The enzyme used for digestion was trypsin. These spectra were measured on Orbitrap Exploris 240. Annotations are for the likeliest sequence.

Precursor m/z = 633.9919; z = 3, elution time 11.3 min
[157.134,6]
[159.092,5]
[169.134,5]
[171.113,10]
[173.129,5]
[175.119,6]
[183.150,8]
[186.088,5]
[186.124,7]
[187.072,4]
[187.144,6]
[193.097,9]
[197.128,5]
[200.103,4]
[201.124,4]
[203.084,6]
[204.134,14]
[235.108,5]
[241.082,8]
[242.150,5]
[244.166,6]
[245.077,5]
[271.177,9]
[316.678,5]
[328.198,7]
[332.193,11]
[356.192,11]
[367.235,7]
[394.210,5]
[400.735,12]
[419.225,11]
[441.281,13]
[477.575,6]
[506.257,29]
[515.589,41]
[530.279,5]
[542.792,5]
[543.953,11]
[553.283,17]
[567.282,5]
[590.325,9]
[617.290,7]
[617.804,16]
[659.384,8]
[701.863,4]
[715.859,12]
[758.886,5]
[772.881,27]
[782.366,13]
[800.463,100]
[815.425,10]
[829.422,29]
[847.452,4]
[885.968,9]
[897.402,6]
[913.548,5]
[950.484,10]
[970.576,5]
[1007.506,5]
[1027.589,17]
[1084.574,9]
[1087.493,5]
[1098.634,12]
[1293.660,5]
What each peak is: precursor 2+ 950.484; y_10 1084.574; y_6 659.384; y_1 175.119; y_10 2+ 542.792; Imm-W 159.092
Likeliest peptide: FAPLNSWPDNVGLDKAR (prob. 0.60)
Probable second peptide in the scan: GIAGGLPLSAVTGR, charge 2, m/z 634.87; its peaks: b_2 171.113; b_3 242.150; b_5 356.192; y_6 590.325; y_8 800.463; y_9 913.548; y_11 1027.589